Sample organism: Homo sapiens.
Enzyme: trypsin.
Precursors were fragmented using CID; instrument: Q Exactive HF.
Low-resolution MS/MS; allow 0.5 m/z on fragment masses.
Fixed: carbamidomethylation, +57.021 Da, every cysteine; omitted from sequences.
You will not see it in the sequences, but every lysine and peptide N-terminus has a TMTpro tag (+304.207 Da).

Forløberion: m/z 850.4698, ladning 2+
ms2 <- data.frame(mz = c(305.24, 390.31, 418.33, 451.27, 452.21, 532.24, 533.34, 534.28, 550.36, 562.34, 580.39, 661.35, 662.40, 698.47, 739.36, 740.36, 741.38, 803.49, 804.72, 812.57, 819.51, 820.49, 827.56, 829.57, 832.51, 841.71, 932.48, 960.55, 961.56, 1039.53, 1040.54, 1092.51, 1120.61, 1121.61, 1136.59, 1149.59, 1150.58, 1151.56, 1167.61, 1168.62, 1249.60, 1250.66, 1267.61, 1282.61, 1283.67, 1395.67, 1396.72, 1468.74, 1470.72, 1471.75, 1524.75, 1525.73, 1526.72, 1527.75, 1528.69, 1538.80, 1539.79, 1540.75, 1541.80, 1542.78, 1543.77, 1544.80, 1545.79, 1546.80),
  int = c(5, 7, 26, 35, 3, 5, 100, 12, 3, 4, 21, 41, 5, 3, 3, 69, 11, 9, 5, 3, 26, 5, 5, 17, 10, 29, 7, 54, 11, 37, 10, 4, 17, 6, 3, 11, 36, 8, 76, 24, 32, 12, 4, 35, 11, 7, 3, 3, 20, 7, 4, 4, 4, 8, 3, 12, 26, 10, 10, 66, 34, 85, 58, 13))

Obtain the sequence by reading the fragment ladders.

For the precursor at m/z 850.4698 in charge state 2+, the neutral mass is 1698.925 Da.

With water plus a proton (19.018) as the starting point, the y ladder from the C-terminus reads:
y1 451.27: +432.25 = K(+304.21)
y2 580.39: +129.12 = E
y3 740.36: +159.97 = C(+57.02)
y5 1039.53: +299.17 = perhaps L/I + W (order unknown)
y6 1167.61: +128.08 = Q
y7 1282.61: +115.00 = D
Subtract the last y ion from the whole peptide (MH+): 417.32 = L/I with the terminal +304.21

b ions in order from the N-terminus, measured from a proton (1.007):
b1 418.33: +417.32 = L/I with the terminal +304.21
b2 533.34: +115.01 = D
b3 661.35: +128.01 = Q
b5 960.55: +299.20 = perhaps L/I + W (order unknown)
b6 1120.61: +160.06 = C(+57.02)
b7 1249.60: +128.99 = E
Whole peptide (MH+, less water) minus the last b ion: 432.32 = K(+304.21)

Result: LDQ<299.20>CEK, incomplete where a mass is shown. Each L may be isoleucine.

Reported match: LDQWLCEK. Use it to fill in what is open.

299.20 Da is WL, whose residues add up to 299.163.
Its calculated mass is 1698.926 Da, and the precursor gives 1698.925.

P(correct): 0.99
Labelled peaks:
| m/z | ion |
|---|---|
| 533.34 | b2 |
| 1167.61 | y6 |
| 740.36 | y3 |
| 960.55 | b5 |
| 661.35 | b3 |
| 1039.53 | y5 |
| 1150.58 | y6-NH3 |
| 1282.61 | y7 |
| 451.27 | y1 |
| 1249.60 | b7 |
| 841.71 | p-H2O^2 |
| 418.33 | b1 |
| 819.51 | a4 |
| 1168.62 | y6 iso1 |
| 580.39 | y2 |
| 1120.61 | b6 |
| 829.57 | b4-H2O |
| 534.28 | b2 iso1 |
| 1250.66 | b7 iso1 |
| 1283.67 | y7 iso1 |
| 961.56 | b5 iso1 |
| 1149.59 | y6-H2O |
| 741.38 | y3 iso1 |
| 1040.54 | y5 iso1 |
| 1151.56 | y6-NH3 iso1 |
| 390.31 | a1 |
| 932.48 | a5 |
| 1121.61 | b6 iso1 |
| 662.40 | b3 iso1 |
| 562.34 | y2-H2O |
| 1092.51 | a6 |
| 452.21 | y1 iso1 |